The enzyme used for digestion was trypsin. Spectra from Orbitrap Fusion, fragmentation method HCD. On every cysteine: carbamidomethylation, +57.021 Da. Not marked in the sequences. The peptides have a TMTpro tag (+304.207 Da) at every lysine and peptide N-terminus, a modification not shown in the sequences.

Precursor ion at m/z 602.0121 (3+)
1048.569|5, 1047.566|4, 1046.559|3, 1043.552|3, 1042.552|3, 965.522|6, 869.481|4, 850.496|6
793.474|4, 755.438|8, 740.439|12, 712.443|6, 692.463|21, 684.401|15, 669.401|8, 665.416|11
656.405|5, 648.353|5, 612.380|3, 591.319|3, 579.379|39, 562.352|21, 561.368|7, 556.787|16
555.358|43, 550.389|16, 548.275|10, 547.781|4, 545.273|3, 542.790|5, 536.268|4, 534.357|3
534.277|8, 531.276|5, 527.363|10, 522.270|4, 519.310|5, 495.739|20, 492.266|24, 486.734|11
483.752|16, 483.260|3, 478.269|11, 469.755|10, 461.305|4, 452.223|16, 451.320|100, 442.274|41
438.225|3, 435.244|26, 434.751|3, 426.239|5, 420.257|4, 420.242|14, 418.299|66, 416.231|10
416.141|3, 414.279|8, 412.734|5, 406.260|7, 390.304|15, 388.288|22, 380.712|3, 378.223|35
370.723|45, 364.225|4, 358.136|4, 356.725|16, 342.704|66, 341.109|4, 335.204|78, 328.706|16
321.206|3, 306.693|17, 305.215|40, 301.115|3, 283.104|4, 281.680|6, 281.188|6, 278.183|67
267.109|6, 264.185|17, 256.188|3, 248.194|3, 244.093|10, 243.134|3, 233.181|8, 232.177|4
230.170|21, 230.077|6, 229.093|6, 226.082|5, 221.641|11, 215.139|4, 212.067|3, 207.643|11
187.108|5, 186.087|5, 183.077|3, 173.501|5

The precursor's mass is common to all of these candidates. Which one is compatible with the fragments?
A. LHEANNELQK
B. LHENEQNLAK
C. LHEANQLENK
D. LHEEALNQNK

LHEANNELQK (A).

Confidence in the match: very strong
Annotation:
| m/z | ion |
|---|---|
| 186.087 | int AN |
| 215.139 | int EL-CO |
| 226.082 | int NE-H2O |
| 229.093 | int NN |
| 243.134 | int EL |
| 244.093 | int NE |
| 267.109 | int HE |
| 278.183 | b2++ |
| 281.680 | y2-NH3++ |
| 305.215 | whole tag |
| 342.704 | b3++ |
| 358.136 | int NNE |
| 378.223 | b4++ |
| 390.304 | a1 |
| 418.299 | b1 |
| 426.239 | b5-H2O++ |
| 435.244 | b5++ |
| 451.320 | y1 |
| 483.260 | b6-H2O++ |
| 483.752 | b6-NH3++ |
| 492.266 | b6++ |
| 527.363 | a2 |
| 547.781 | b7-H2O++ |
| 548.275 | b7-NH3++ |
| 555.358 | b2 |
| 556.787 | b7++ |
| 561.368 | y2-H2O |
| 562.352 | y2-NH3 |
| 579.379 | y2 |
| 656.405 | a3 |
| 684.401 | b3 |
| 692.463 | y3 |
| 755.438 | b4 |
| 869.481 | b5 |
| 965.522 | b6-H2O |